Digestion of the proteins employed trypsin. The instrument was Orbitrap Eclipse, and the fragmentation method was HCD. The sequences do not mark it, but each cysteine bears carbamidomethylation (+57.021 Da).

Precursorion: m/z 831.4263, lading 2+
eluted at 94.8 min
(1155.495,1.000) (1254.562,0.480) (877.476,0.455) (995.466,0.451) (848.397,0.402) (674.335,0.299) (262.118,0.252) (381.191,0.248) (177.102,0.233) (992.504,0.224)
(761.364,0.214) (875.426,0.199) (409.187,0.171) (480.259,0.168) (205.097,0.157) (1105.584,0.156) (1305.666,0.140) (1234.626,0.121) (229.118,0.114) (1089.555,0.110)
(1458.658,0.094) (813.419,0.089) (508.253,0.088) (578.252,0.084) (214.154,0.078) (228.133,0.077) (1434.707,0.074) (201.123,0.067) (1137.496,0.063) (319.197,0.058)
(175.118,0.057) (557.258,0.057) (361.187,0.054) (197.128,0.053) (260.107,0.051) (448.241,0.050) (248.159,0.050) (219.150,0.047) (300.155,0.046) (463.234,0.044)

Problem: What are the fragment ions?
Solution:
* 175.118 = y1 +R
* 877.476 = y7
* 992.504 = y8 +D
* 1105.584 = y9 +L
* 1234.626 = y10 +E
* 1305.666 = y11 +A
* 1434.707 = y12 +E
* 228.133 = b3 +GAV
* 557.258 = b6 +EAE

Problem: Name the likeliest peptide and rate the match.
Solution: GAVEAELDPVEYTLR (high)
Another precursor seems to contribute: GFGFVCFSSPEEATK [z=2] - b2 205.097, y2 248.159, b3 262.118, y3 319.197, b4 409.187, y4 448.241, b5 508.253, y6 674.335, y7 761.364, y8 848.397, y9 995.466, y10 1155.495, y11 1254.562, y13 1458.658